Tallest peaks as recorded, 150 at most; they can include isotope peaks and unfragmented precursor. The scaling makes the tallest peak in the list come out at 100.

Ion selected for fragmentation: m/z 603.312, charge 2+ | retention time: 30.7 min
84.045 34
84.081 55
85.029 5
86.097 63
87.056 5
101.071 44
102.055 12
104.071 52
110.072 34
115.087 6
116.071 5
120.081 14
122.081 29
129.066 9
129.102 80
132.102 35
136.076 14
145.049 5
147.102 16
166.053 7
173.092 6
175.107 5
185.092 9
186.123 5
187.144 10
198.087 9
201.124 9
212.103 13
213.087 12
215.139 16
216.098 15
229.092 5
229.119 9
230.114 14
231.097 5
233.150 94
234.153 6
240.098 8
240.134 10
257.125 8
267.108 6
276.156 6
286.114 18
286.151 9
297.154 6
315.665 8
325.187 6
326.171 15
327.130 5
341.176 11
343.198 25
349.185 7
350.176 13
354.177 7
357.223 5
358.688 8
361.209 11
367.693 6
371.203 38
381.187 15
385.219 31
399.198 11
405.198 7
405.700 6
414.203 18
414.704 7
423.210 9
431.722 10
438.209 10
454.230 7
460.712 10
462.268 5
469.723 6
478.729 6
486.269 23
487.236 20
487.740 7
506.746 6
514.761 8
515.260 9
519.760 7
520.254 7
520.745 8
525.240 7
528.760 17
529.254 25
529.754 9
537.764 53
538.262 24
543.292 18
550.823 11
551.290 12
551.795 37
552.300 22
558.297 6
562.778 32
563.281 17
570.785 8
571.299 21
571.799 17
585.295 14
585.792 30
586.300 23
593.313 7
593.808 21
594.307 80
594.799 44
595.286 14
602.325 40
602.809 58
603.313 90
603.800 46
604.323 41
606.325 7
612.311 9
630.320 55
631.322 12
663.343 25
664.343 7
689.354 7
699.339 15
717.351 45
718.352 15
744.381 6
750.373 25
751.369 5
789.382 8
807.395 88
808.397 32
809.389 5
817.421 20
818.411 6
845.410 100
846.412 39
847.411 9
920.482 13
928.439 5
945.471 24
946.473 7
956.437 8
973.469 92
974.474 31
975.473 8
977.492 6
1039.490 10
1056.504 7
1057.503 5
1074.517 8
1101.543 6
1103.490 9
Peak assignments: 84.045: imm(E-18); 86.097: imm(L/I); 101.071: imm(Q); 102.055: imm(E); 132.102: y1; 198.087: SQ-18 internal; 201.124: VT internal; 212.103: QT-18 internal; 215.139: y2-18; 216.098: SQ internal; 229.119: EV internal; 230.114: QT internal; 233.150: y2; 234.153: y2+i; 257.125: QQ internal; 286.151: b2; 315.665: b6^2; 343.198: y3-18; 350.176: b7-18^2; 357.223: a3; 361.209: y3; 385.219: b3; 414.203: b8-18^2; 414.704: b8-18^2+i; 423.210: b8^2; 478.729: b9-17^2; 486.269: b4; 487.236: b9^2; 487.740: b9^2+i; 528.760: b10-18^2; 529.254: b10-17^2; 529.754: b10-17^2+i; 537.764: b10^2; 538.262: b10^2+i; 543.292: b5; 594.307: prec-18^2; 594.799: prec-17^2; 602.325: a6; 603.313: prec^2; 612.311: b6-18; 630.320: b6; 631.322: b6+i; 689.354: a7; 699.339: b7-18; 717.351: b7; 718.352: b7+i; 817.421: a8; 845.410: b8; 846.412: b8+i; 847.411: b8+2i; 945.471: a9; 946.473: a9+i; 956.437: b9-17; 973.469: b9; 974.474: b9+i; 975.473: b9+2i; 1056.504: b10-18; 1057.503: b10-18+i; 1074.517: b10
What it could be:
1. REVTGSSQQTL (0.99)
Chemical formula: C48H84N16O20 | Calculated monoisotopic mass: 1204.6048 Da | Matched intensity: 52% | From protein: Transmembrane channel-like protein 6 (TMC6, Q7Z403) | Residues: 57-67 | Neutral mass: 1204.609 Da | Residues the ladder does not order: R1-E2

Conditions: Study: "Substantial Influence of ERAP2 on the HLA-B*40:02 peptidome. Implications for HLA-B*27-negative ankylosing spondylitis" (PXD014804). Taxonomy: Homo sapiens. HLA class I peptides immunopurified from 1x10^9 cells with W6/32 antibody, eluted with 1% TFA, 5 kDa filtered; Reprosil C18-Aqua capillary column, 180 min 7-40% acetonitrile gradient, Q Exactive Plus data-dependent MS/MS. Conditions of this sample: strain: HMy2.C1R transfected with HLA-B*40:02; material: B lymphoblastoid cells; extract: HLA class I-bound peptides (W6/32 immunoaffinity, acid elution). Data were acquired on peptides that had not been treated with a protease. Ion dissociation was performed by HCD.